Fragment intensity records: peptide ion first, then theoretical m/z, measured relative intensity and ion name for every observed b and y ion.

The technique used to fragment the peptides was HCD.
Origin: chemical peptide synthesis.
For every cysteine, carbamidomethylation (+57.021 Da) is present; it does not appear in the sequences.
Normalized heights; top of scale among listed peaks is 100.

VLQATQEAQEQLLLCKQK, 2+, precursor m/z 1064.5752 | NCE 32
147.113: 9 y1
213.160: 25 b2
275.171: 24 y2
341.218: 68 b3
403.266: 22 y3
412.255: 18 b4
513.303: 14 b5
563.297: 100 y4
641.362: 11 b6
676.381: 61 y5
770.404: 18 b7
789.465: 47 y6
841.441: 12 b8
902.549: 31 y7
958.499: 19 y16(2+)
1030.608: 12 y8
1098.543: 9 b10
1159.650: 36 y9
1287.709: 34 y10
1358.746: 55 y11
1452.769: 10 b13
1487.789: 43 y12
1615.847: 19 y13
1716.895: 25 y14
1787.932: 14 y15

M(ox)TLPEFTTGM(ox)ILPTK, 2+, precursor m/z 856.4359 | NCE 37
147.113: 6 y1
248.160: 11 y2
249.090: 100 b2
345.213: 46 y3
362.174: 28 b3
458.297: 14 y4
571.381: 4 y5
675.852: 2 y12(2+)
718.417: 1 y6
775.438: 4 y7
876.486: 3 y8
977.534: 5 y9
1124.602: 6 y10
1253.645: 2 y11
1350.697: 9 y12

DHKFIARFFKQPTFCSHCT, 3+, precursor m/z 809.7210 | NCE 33
120.066: 4 y1
253.093: 100 b2
280.096: 54 y2
381.188: 10 b3
417.155: 12 y3
434.743: 2 b7(2+)
504.187: 7 y4
505.197: 6 y8(2+)
528.257: 12 b4
581.811: 2 b9(2+)
641.341: 3 b5
645.859: 5 b10(2+)
664.218: 8 y5
709.888: 9 b11(2+)
808.938: 5 b13(2+)
811.286: 5 y6
868.479: 3 b7
893.911: 5 y14(2+)
912.334: 3 y7
950.453: 9 y15(2+)
1009.387: 23 y8
1023.987: 23 y16(2+)
1088.035: 16 y17(2+)
1162.616: 3 b9
1290.711: 4 b10

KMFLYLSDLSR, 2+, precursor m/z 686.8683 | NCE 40
175.119: 46 y1
260.143: 16 b2
262.151: 10 y2
375.235: 100 y3
407.211: 15 b3
490.262: 11 y4
520.295: 8 b4
577.294: 37 y5
683.359: 3 b5
690.378: 54 y6
853.441: 99 y7
966.525: 57 y8
1113.594: 87 y9
1244.634: 40 y10

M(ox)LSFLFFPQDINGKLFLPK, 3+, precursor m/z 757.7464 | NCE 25
147.113: 1 y1
244.166: 15 y2
261.127: 43 b2
348.159: 14 b3
357.250: 3 y3
458.784: 1 y8(2+)
495.227: 6 b4
504.318: 1 y4
515.326: 3 y9(2+)
572.840: 1 y10(2+)
608.311: 8 b5
617.402: 1 y5
636.869: 1 y11(2+)
685.396: 57 y12(2+)
755.380: 5 b6
758.930: 49 y13(2+)
802.519: 1 y7
832.464: 62 y14(2+)
889.006: 39 y15(2+)
902.448: 3 b7
916.561: 4 y8
962.540: 51 y16(2+)
1006.056: 100 y17(2+)
1029.646: 3 y9
1062.598: 8 y18(2+)
1144.672: 3 y10
1272.731: 1 y11
1369.784: 16 y12
1516.852: 1 y13
1767.914: 3 b15

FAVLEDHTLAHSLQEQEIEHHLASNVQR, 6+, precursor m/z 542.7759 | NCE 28
175.119: 16 y1
201.627: 12 y3(2+)
219.113: 100 b2
303.178: 91 y2
318.181: 21 b3
402.246: 44 y3
435.234: 11 y11(3+)
462.754: 20 y8(2+)
478.917: 9 b13(3+)
516.289: 41 y4
521.604: 32 b14(3+)
531.284: 44 y9(2+)
564.618: 15 b15(3+)
595.805: 39 y10(2+)
603.321: 56 y5
644.329: 23 y16(3+)
652.347: 62 y11(2+)
673.340: 28 y17(3+)
674.358: 35 y6
716.868: 49 y12(2+)
717.872: 21 b13(2+)
781.902: 17 b14(2+)
787.442: 22 y7
845.419: 12 y14(2+)
910.452: 15 b16(2+)
924.501: 13 y8

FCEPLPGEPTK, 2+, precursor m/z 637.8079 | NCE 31
147.113: 25 y1
308.106: 59 b2
345.213: 31 y3
419.737: 3 y8(2+)
437.149: 23 b3
531.277: 4 y5
564.274: 3 y10(2+)
628.330: 95 y6
741.414: 13 y7
838.467: 100 y8
967.509: 36 y9

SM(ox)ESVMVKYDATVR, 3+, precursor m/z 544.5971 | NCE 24
175.119: 3 y1
235.075: 19 b2
362.685: 2 y6(2+)
364.117: 2 b3
375.235: 2 y3
426.732: 12 y7(2+)
446.272: 11 y4
454.714: 2 b8(2+)
476.267: 3 y8(2+)
541.787: 15 y9(2+)
561.299: 9 y5
591.321: 7 y10(2+)
634.837: 27 y11(2+)
699.358: 100 y12(2+)
724.362: 30 y6
772.876: 14 y13(2+)
780.327: 3 b7
852.457: 12 y7
951.526: 5 y8

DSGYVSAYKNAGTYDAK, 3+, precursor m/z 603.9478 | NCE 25
147.113: 6 y1
203.066: 26 b2
218.150: 21 y2
260.088: 11 b3
333.177: 3 y3
423.151: 19 b4
484.246: 5 y9(2+)
496.240: 4 y4
522.219: 5 b5
543.249: 1 b10(2+)
565.777: 13 y10(2+)
578.767: 2 b11(2+)
597.288: 4 y5
601.296: 18 y11(2+)
609.251: 1 b6
644.812: 100 y12(2+)
654.309: 18 y6
694.346: 92 y13(2+)
725.346: 7 y7
775.878: 22 y14(2+)
804.389: 96 y15(2+)
839.389: 15 y8
847.905: 5 y16(2+)
967.484: 4 y9
1130.548: 3 y10
1201.585: 1 y11
1288.617: 2 y12

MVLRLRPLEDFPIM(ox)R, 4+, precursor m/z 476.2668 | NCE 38
175.119: 13 y1
231.116: 4 b2
266.649: 8 y4(2+)
322.154: 8 y2
340.183: 1 y5(2+)
385.247: 2 b6(2+)
435.238: 9 y3
490.315: 2 b8(2+)
500.301: 1 b4
532.291: 12 y4
554.837: 8 b9(2+)
591.006: 1 y14(3+)
612.350: 100 b10(2+)
685.884: 5 b11(2+)

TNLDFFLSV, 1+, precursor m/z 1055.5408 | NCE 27
205.118: 4 y2
216.098: 19 b2
318.202: 5 y3
329.182: 16 b3
444.209: 45 b4
465.271: 6 y4
591.277: 44 b5
612.339: 5 y5
738.346: 100 b6
851.430: 62 b7
938.462: 26 b8

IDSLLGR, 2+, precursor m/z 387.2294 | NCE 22
175.119: 2 y1
229.118: 42 b2
229.658: 1 y4(2+)
232.140: 11 y2
273.174: 1 y5(2+)
316.150: 8 b3
330.687: 1 y6(2+)
345.224: 28 y3
429.234: 2 b4
458.309: 10 y4
542.318: 1 b5
545.341: 100 y5
660.367: 73 y6

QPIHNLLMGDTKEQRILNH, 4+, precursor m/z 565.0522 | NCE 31
156.077: 100 y1
270.120: 15 y2
352.198: 4 b6(2+)
380.216: 17 y9(3+)
383.204: 5 y3
390.727: 11 y6(2+)
418.558: 3 y10(3+)
437.565: 10 y11(3+)
455.249: 6 y7(2+)
481.245: 18 y12(3+)
496.288: 3 y4
518.940: 6 y13(3+)
519.296: 7 y8(2+)
569.820: 33 y9(2+)
590.305: 2 b5
594.649: 3 y15(3+)
627.333: 12 y10(2+)
640.335: 7 y16(3+)
652.389: 6 y5
655.844: 77 y11(2+)
701.377: 2 b18(3+)
703.389: 6 b6
721.364: 98 y12(2+)
777.906: 23 y13(2+)
780.448: 4 y6
816.473: 2 b7
891.470: 3 y15(2+)
909.490: 8 y7
1037.585: 2 y8